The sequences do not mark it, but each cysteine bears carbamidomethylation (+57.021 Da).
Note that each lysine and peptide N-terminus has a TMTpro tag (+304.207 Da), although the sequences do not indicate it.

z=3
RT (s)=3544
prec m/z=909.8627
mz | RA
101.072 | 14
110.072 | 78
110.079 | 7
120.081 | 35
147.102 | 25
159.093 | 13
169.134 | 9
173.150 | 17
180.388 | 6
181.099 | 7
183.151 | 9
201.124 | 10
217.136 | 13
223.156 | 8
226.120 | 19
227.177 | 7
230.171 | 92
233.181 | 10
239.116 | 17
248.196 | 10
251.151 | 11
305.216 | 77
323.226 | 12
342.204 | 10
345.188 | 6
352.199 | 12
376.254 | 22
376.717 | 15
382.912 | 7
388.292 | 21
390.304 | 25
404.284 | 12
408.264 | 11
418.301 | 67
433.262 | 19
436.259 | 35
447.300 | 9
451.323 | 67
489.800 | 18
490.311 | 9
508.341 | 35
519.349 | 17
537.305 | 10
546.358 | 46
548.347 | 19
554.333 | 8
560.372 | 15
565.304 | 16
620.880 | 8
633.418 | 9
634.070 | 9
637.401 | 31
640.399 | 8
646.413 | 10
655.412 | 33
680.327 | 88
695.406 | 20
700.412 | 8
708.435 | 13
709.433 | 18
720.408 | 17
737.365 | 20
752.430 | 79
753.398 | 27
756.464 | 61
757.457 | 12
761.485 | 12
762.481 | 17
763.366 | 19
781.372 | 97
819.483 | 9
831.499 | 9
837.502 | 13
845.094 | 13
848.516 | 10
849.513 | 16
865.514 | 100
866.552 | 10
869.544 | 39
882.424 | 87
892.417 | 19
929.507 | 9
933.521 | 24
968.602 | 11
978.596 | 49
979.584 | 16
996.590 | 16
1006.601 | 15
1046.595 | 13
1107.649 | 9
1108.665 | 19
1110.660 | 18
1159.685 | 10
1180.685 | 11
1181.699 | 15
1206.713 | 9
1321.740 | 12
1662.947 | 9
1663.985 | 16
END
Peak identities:
451.32 y1+ +K
508.34 y2+ +G
655.41 y3+ +F
756.46 y4+ +T
869.54 y5+ +L
1006.60 y6+ +H
1107.65 y7+ +T
554.33 y7++
376.25 b1+ +A
695.41 b4+ +ATF
752.43 b5+ +G
865.51 b6+ +L
978.60 b7+ +I
1206.71 b9+ +LD
1321.74 b10+ +D
979.58 y15-H2O++
342.20 internal ILD
352.20 internal LTH
110.07 imm(H)
120.08 imm(F)
305.22 intact tag
Suggested sequence: AATFGLILDDVSLTHLTFGK
Probability correct: 0.99
Monoisotopic mass: 2726.5504 Da | Bonds covered: 14 of 19 | Measured neutral mass: 2726.566 Da
Probably co-isolated: LAACVNLIPQITSIYEWK, charge 3, m/z 909.86; its peaks: b3+ 560.37, y2+ 637.40, b4+ 720.41, y4+ 929.51, b6+ 933.52, b8+ 1159.69

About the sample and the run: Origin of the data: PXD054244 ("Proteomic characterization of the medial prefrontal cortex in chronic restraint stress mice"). Taxonomy: Mus musculus. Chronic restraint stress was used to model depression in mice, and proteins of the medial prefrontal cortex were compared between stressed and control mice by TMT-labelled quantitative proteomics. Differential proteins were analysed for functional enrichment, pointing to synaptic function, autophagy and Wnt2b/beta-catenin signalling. Conditions of this sample: material: medial prefrontal cortex. Proteins were digested with trypsin. Spectra were acquired on Orbitrap Fusion Lumos.